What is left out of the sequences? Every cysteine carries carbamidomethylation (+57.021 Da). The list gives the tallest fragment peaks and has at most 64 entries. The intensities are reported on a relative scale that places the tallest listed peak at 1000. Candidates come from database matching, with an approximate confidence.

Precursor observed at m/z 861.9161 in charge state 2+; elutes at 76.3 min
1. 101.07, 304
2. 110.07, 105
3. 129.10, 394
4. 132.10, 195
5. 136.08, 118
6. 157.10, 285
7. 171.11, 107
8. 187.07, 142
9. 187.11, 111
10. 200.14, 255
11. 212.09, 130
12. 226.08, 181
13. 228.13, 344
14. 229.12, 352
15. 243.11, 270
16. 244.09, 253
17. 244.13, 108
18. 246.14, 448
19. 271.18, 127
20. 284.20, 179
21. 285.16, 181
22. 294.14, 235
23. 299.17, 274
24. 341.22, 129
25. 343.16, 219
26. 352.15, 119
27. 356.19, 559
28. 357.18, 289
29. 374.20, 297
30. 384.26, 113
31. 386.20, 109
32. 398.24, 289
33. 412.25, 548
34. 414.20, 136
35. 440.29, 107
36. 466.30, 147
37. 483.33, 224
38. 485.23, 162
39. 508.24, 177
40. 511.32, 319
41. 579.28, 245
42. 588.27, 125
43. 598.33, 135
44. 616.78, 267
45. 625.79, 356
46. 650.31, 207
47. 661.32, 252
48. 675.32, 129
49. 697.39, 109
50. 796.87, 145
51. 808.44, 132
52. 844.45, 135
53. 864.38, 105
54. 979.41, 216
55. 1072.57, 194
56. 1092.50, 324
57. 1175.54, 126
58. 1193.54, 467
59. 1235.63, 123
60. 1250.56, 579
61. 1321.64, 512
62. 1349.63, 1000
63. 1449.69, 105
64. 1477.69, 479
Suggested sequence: VGSEDYGRDLTGVQNL
Confidence: confident
Modified residues: none
Formula: C72H115N21O28
Mass error: -2.5 ppm
Intensity explained: 60%
Protein: Spectrin alpha chain, non-erythrocytic 1 (SPTAN1, Q13813)
Position in protein: 1787-1802
Taxon: Homo sapiens
Observed mass: 1721.818 Da
Identified fragments:
- imm(Q), 101.07
- a2, 129.10
- y1, 132.10
- imm(Y), 136.08
- b2, 157.10
- y2-H2O, 228.13
- y2-NH3, 229.12
- int QN, 243.11
- b3, 244.13
- y2, 246.14
- int GVQ, 285.16
- y3-H2O, 356.19
- y3-NH3, 357.18
- y3, 374.20
- int TGVQ, 386.20
- b11-H2O 2+, 588.27
- b12-H2O 2+, 616.78
- b12 2+, 625.79
- b13 2+, 675.32
- b8, 864.38
- b9, 979.41
- y10, 1072.57
- b10, 1092.50
- b11-H2O, 1175.54
- b11, 1193.54
- y11, 1235.63
- b12, 1250.56
- a13, 1321.64
- b13, 1349.63
- a14, 1449.69
- b14, 1477.69

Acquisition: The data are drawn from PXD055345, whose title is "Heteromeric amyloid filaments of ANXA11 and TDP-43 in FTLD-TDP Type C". Organism of origin: Homo sapiens. Sarkosyl-insoluble filaments were extracted from cortex of individuals with FTLD-TDP Type C and analysed by chymotryptic peptide mass spectrometry. The aim was to identify the proteins that make up the filaments, including ANXA11 together with TDP-43. Runs are STAGE-tip peptide fractions from two individuals. Conditions of this sample: material: prefrontal cortex, sarkosyl-insoluble filament extract; clinical group: FTLD-TDP type C; extract: sarkosyl-insoluble, chymotrypsin digest; fraction: 2. Proteolysis was carried out with chymotrypsin. Fragmentation by HCD; spectra measured on Q Exactive Plus.